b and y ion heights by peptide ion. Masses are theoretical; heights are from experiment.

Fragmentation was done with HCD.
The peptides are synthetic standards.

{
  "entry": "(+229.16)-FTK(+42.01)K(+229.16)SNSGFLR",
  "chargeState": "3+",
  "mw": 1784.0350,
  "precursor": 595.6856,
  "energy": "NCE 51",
  "mz_array": [175.119, 288.203, 377.239, 435.271, 478.286, 492.293, 503.328, 546.845, 579.325, 603.866, 647.382, 648.392, 675.893, 693.368, 780.400, 1137.658],
  "intensity_array": [100, 8, 30, 4, 13, 8, 8, 3, 8, 8, 4, 12, 2, 4, 8, 1],
  "assignment": ["y1", "y2", "b1", "y3", "b2", "y4", "b4(2+)", "b5(2+)", "y5", "b6(2+)", "b7(2+)", "b3", "b8(2+)", "y6", "y7", "y8"]
}

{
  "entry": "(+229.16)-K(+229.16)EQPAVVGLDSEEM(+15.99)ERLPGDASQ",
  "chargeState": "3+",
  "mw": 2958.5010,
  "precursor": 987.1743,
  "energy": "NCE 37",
  "mz_array": [147.076, 234.108, 294.218, 358.739, 422.768, 471.295, 506.813, 556.347, 574.247, 587.428, 605.882, 634.392, 690.934, 716.471, 748.448, 791.964, 843.432, 844.529, 856.485, 921.006, 972.474, 1012.619, 1111.688, 1119.510, 1210.756],
  "intensity_array": [7, 6, 2, 15, 34, 18, 100, 67, 12, 5, 23, 23, 3, 6, 10, 2, 4, 10, 3, 2, 2, 6, 6, 1, 2],
  "assignment": ["y1", "y2", "b1(2+)", "b2(2+)", "b3(2+)", "b4(2+)", "b5(2+)", "b6(2+)", "y6", "b1", "b7(2+)", "b8(2+)", "b9(2+)", "b2", "b10(2+)", "b11(2+)", "y8", "b3", "b12(2+)", "b13(2+)", "y9", "b5", "b6", "y10", "b7"]
}

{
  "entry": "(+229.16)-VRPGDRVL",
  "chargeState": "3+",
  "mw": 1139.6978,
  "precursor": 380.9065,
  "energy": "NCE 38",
  "mz_array": [132.102, 231.170, 243.174, 291.700, 320.211, 328.690, 329.239, 377.724, 387.271, 406.741, 455.775, 502.298, 505.309, 559.320, 656.373, 754.441],
  "intensity_array": [23, 9, 55, 2, 6, 17, 55, 100, 35, 8, 6, 14, 1, 52, 63, 8],
  "assignment": ["y1", "y2", "b2(2+)", "b3(2+)", "b4(2+)", "y6(2+)", "b1", "b5(2+)", "y3", "y7(2+)", "b6(2+)", "y4", "b7(2+)", "y5", "y6", "b5"]
}

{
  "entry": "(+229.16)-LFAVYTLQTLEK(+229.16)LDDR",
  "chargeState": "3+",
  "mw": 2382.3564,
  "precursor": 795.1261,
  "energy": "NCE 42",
  "mz_array": [175.119, 290.146, 343.254, 405.173, 438.261, 490.323, 518.257, 561.360, 660.428, 673.878, 730.420, 823.492, 862.475, 875.515, 912.009, 924.539, 1004.557, 1117.641, 1218.689, 1346.748, 1459.832],
  "intensity_array": [68, 100, 51, 5, 5, 38, 5, 78, 70, 3, 4, 23, 8, 7, 6, 20, 4, 5, 7, 5, 3],
  "assignment": ["y1", "y2", "b1", "y3", "y5(2+)", "b2", "y4", "b3", "b4", "y9(2+)", "y10(2+)", "b5", "y12(2+)", "y5", "y13(2+)", "b6", "y6", "y7", "y8", "y9", "y10"]
}

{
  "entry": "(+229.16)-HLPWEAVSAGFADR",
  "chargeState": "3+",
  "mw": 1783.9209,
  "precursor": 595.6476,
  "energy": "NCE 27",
  "mz_array": [175.119, 240.660, 289.187, 290.146, 361.183, 362.175, 367.229, 382.226, 411.709, 446.748, 480.313, 482.266, 508.251, 531.800, 565.273, 575.316, 636.310, 639.346, 653.315, 723.342, 763.445, 822.410, 892.488, 893.448, 963.525, 1022.490, 1062.593, 1208.569],
  "intensity_array": [4, 1, 7, 1, 3, 2, 6, 13, 1, 53, 31, 100, 5, 11, 30, 7, 19, 1, 3, 52, 5, 12, 4, 13, 7, 4, 2, 1],
  "assignment": ["y1", "b2(2+)", "b3(2+)", "y2", "y3", "y7(2+)", "b1", "b4(2+)", "y8(2+)", "b5(2+)", "b2", "b6(2+)", "y4", "b7(2+)", "y5", "b8(2+)", "y6", "b10(2+)", "y12(2+)", "y7", "b4", "y8", "b5", "y9", "b6", "y10", "b7", "y11"]
}

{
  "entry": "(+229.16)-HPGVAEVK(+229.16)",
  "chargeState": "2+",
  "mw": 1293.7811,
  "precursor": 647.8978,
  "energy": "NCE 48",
  "mz_array": [367.229, 376.276, 464.282, 475.344, 521.303, 604.387, 620.372, 675.424, 691.409, 774.492, 820.451, 831.514, 928.567],
  "intensity_array": [100, 74, 3, 52, 13, 29, 7, 31, 4, 8, 4, 14, 42],
  "assignment": ["b1", "y1", "b2", "y2", "b3", "y3", "b4", "y4", "b5", "y5", "b6", "y6", "y7"]
}

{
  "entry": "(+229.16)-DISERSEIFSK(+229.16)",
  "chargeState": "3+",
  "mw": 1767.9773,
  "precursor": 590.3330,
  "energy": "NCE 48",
  "mz_array": [345.197, 376.276, 415.732, 458.281, 463.308, 523.769, 545.313, 548.322, 580.311, 610.376, 653.846, 656.359, 674.356, 697.362, 712.901, 723.460, 830.457, 852.503, 939.535, 1046.532],
  "intensity_array": [100, 38, 17, 38, 55, 18, 36, 4, 4, 41, 2, 5, 27, 2, 7, 10, 1, 3, 5, 2],
  "assignment": ["b1", "y1", "b5(2+)", "b2", "y2", "b7(2+)", "b3", "y7(2+)", "b8(2+)", "y3", "b9(2+)", "y9(2+)", "b4", "b10(2+)", "y10(2+)", "y4", "b5", "y5", "y6", "b7"]
}